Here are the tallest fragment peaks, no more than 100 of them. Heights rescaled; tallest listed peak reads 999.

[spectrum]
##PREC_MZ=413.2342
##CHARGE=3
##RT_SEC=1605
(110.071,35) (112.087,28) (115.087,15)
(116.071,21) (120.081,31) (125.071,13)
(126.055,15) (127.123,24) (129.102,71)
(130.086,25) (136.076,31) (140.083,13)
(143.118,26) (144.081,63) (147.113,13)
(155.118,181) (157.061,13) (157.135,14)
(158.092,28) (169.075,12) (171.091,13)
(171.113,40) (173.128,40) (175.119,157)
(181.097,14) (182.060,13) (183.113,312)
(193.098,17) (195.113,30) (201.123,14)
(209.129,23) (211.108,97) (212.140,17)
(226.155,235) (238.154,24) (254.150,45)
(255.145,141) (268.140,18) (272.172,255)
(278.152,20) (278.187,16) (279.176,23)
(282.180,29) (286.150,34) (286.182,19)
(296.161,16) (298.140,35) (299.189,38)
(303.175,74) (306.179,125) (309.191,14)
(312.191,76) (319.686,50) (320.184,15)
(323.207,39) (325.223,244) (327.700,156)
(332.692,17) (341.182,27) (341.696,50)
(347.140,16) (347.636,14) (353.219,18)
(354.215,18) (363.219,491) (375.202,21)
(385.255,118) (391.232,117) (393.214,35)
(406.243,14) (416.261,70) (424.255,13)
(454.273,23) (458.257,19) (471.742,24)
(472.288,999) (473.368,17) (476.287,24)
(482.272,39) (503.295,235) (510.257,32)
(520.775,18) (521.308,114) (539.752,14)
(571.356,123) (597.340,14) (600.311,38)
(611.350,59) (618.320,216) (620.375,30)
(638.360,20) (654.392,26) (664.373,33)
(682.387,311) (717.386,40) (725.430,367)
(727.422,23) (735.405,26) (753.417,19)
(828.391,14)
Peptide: KPPPTVDSLQR
Probability correct: 0.99
Other candidates: none close
Mods: none | Chemical formula: C54H92N16O17 | Calculated mass: 1236.6826 Da | Share of listed intensity explained: 23% | Bond coverage: 8 of 10 | Residues the ladder does not order: K1-P2, P4-T5
Labelled peaks:
| m/z | ion |
|---|---|
| 175.119 | y1 |
| 303.175 | y2 |
| 416.261 | y3 |
| 503.295 | y4 |
| 618.320 | y5 |
| 717.386 | y6 |
| 226.155 | b2 |
| 323.207 | b3 |
| 521.308 | b5 |
| 620.375 | b6 |
| 735.405 | b7 |
| 158.092 | y1-NH3 |
| 286.150 | y2-NH3 |
| 600.311 | y5-H2O |
| 209.129 | b2-NH3 |
| 306.179 | b3-NH3 |
| 278.152 | int. PPT-H2O |
| 296.161 | int. PPT |
| 393.214 | int. PPPT |
| 510.257 | int. PPTVD |
| 112.087 | R-NH3 immonium |

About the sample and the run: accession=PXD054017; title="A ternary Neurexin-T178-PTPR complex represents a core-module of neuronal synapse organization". Species listed for the study: Mus musculus and Rattus norvegicus. The peptides come from proteins digested with trypsin.